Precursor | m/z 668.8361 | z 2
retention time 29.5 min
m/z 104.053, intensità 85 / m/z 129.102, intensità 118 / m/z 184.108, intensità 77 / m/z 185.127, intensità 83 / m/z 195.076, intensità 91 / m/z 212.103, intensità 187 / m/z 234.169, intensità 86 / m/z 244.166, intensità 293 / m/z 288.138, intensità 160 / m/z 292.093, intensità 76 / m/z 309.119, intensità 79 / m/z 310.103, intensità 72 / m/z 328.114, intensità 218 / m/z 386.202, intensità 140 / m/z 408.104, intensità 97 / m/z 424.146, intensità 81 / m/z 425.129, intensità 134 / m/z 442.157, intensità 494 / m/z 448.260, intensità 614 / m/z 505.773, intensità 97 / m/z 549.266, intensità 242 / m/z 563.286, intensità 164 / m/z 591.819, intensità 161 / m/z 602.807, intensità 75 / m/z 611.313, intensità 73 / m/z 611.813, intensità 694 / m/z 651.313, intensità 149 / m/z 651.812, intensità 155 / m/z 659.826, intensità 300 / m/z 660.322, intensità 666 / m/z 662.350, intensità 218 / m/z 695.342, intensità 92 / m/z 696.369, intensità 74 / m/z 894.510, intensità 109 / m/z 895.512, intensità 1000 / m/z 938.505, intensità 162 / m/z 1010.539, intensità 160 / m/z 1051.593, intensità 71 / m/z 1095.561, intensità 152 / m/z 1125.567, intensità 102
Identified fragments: y1 = 185.127, y3 = 386.202, y4 = 549.266, y5 = 662.350, y7 = 895.512, y7++ = 448.260, y8 = 1010.539, y8++ = 505.773, y9 = 1125.567, y9++ = 563.286, y10++ = 611.813, b2 = 212.103, b4 = 442.157, y10-H2O++ = 602.807, b2-NH3 = 195.076, b3-H2O = 309.119, b3-NH3 = 310.103, b4-H2O = 424.146, b4-NH3 = 425.129, a2 = 184.108, precursor-H2O++ = 659.826, precursor-NH3++ = 660.322, internal PK[Label:13C(6)15N(2)] = 234.169, internal PDD = 328.114
Rank 1: NPDDPK[Label:13C(6)15N(2)]LYSNR[Label:13C(6)15N(4)] [99%]
Modifications: a heavy SILAC label on K6 and a heavy SILAC label on R11; Theoretical neutral mass: 1335.6538 Da; Bonds covered: 8 of 10; Source protein: Stress-induced-phosphoprotein 1 (Stip1, Q9VPN5); Neutral mass: 1335.658 Da; Order taken from the database: P5-K6, S9-N10

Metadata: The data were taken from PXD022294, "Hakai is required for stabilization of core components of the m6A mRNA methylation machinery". The sample was taken from Drosophila melanogaster. Sample details: strain: S2R+; material: cells; silac mix: Hakai knockdown (heavy) vs lacZ control knockdown (light), forward. For digestion, trypsin was used. Which instrument and fragmentation? Q Exactive Plus and HCD.